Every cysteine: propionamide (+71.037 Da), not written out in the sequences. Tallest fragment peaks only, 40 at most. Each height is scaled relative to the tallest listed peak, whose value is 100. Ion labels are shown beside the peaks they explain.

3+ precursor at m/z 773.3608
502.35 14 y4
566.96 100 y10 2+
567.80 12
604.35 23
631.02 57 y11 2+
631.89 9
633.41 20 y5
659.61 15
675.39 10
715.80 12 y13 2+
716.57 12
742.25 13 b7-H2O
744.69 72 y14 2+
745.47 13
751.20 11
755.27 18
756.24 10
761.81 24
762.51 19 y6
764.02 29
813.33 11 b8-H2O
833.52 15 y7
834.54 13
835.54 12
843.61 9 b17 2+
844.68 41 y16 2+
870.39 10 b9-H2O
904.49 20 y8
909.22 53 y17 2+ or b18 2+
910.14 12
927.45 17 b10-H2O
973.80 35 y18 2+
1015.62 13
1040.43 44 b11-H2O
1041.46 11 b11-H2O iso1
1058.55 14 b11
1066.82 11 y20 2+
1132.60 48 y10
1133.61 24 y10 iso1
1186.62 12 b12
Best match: EGGEEEEAGGLKPMAAEMVEVR
Estimated confidence: 99%
Modifications: none; Calculated mass: 2317.0566 Da; Precursor mass error: +1.7 ppm; Matched intensity: 74%; Observed mass: 2317.061 Da; Order taken from the database: E1-G2, G3-E4, E7-A8, G10-L11, P13-M14, V19-R22

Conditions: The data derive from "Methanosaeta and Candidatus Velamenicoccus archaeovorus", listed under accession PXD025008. Sample details: run type: fraction series; organism: Methanosaeta and Candidatus Velamenicoccus archaeovorus (enrichment culture); material: cells; medium: methanogenic medium with limonene as carbon source; fraction: gel slice 10. Peptides were generated by digestion with trypsin. The mass spectrometer used was LTQ Orbitrap Velos, with CID as the fragmentation method. The fragment scans are low resolution (about ±0.5 m/z).